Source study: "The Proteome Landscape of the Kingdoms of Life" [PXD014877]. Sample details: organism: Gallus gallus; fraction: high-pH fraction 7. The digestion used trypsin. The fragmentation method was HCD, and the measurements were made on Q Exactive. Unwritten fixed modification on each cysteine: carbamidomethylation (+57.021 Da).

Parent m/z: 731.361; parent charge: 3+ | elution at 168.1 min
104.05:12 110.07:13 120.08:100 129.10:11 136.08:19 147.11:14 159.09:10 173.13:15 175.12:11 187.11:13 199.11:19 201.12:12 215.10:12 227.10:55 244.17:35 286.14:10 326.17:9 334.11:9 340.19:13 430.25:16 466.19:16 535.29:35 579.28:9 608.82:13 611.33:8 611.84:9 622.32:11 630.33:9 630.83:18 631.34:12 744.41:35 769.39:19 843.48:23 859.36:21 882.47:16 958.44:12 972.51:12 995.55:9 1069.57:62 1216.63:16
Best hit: MSDVSAGGATVFPEVGASVWPK
Confidence: high, 90%
Other candidates: none in contention
Modified residues: none | Molecular formula: C98H150N24O31S | Share of listed intensity explained: 75% | Bond coverage: 9 of 21 | Precursor neutral mass: 2191.061 Da | Residues whose order the peaks leave open: M1-D3, V4-V11, G16-V19
Peak identities:
mz,ion
147.11,y1
244.17,y2
430.25,y3
744.41,y7
843.48,y8
972.51,y9
1069.57,y10
535.29,y10^2
1216.63,y11
608.82,y11^2
334.11,b3
129.10,y1-H2O
859.36,b10-H2O
958.44,b11-H2O
173.13,int TV-CO
187.11,int VS
199.11,int PE-CO
201.12,int TV
215.10,int DV
227.10,int PE
286.14,int EVG
326.17,int PEV
104.05,imm M
120.08,imm F
159.09,imm W